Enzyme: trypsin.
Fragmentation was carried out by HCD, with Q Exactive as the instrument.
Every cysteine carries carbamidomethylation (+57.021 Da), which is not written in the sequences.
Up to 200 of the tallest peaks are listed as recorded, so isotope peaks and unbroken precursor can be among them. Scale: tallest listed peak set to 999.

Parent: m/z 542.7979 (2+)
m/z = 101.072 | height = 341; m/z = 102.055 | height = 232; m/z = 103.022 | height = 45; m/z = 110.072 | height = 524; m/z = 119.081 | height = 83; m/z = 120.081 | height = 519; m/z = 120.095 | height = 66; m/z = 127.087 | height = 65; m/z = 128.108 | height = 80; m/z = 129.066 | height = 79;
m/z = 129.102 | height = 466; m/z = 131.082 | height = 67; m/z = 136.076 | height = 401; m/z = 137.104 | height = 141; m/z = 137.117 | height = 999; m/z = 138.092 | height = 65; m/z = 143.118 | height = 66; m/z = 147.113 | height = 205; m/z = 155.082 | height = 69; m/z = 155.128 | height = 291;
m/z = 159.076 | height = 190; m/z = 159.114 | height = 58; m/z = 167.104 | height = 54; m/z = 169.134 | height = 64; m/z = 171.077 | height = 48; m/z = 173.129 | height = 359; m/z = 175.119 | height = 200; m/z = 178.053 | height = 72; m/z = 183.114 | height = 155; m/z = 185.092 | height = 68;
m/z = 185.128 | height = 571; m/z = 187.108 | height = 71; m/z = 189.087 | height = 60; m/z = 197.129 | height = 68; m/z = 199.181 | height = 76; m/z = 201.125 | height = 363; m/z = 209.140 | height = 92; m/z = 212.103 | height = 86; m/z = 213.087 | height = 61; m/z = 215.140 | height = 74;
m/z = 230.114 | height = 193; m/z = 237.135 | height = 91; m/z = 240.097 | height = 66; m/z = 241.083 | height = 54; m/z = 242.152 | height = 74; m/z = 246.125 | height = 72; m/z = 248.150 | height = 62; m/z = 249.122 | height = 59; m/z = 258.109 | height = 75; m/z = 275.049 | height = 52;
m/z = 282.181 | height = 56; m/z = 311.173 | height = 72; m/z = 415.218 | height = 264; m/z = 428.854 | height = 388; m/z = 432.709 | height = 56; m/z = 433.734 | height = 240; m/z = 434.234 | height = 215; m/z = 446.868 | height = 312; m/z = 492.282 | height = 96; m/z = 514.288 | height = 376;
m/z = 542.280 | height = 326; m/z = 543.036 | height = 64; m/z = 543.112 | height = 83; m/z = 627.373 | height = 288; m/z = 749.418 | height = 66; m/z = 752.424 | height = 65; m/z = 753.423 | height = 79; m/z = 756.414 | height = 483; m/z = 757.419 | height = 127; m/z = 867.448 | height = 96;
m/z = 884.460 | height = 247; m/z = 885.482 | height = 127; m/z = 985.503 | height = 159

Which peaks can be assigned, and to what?
185.13 [y1]; 415.22 [y3]; 514.29 [y4]; 627.37 [y5]; 756.41 [y6]; 201.13 [b2]; 867.45 [y7-NH3]; 433.73 [y7-H2O++]; 183.11 [b2-H2O]; 311.17 [b3-H2O]; 753.42 [b7-H2O]; 173.13 [a2]; 101.07 [immonium Q]; 102.06 [immonium E]; 434.23 [y7-H2O++ isotope]; 757.42 [y6 isotope]

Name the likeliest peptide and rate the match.
VTQEIVTER[+10.0083]
Estimated confidence: very high, 99%

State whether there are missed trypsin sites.
The peptide contains none.

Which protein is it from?
Desmoglein-2 (DSG2, Q14126, Homo sapiens), residues 902 to 910.

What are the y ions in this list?
y1, y3, y4, y5 and y6.